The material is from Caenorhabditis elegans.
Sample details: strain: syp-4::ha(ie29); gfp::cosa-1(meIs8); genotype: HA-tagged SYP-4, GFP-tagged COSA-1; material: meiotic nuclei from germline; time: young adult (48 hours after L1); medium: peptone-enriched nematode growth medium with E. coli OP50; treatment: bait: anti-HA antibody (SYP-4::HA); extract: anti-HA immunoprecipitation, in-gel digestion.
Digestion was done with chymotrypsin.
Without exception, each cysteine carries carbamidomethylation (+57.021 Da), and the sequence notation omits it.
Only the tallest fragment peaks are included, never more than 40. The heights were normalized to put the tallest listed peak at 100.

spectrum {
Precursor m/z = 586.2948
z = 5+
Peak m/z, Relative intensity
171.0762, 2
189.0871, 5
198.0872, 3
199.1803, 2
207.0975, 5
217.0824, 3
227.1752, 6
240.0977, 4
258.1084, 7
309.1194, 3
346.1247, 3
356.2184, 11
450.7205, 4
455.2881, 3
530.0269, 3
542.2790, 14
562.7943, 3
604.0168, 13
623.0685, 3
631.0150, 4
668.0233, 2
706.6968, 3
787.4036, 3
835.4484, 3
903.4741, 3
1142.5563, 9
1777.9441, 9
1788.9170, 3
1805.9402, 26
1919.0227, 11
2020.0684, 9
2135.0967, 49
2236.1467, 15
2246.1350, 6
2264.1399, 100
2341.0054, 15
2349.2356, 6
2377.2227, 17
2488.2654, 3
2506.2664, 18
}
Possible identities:
* RGRGDQTEIEKRIEHITDEIEQSTS	fairly confident
PTMs: none
Formula: C119H199N39O47
Explained intensity: 80%
Bond coverage: 11 of 24
Measured neutral mass: 2926.438 Da
Peptide ends: one end was not made by the enzyme
Residues the ladder does not order: R1-D5, Q6-E8, I9-E10, K11-H15, Q22-S23, T24-S25
Identified fragments: y2-H2O 189.0871; y2 207.0975; int(TD) 217.0824; int(EQ-H2O) 240.0977; int(EQ) 258.1084; int(TDE) 346.1247; b8++ 450.7205; b5 542.2790; b15++ 903.4741; b10 1142.5563; a15 1777.9441; b15-NH3 1788.9170; b15 1805.9402; b16 1919.0227; b17 2020.0684; b18 2135.0967; a19 2236.1467; b19-H2O 2246.1350; b19 2264.1399; a20 2349.2356; b20 2377.2227; b21-H2O 2488.2654; b21 2506.2664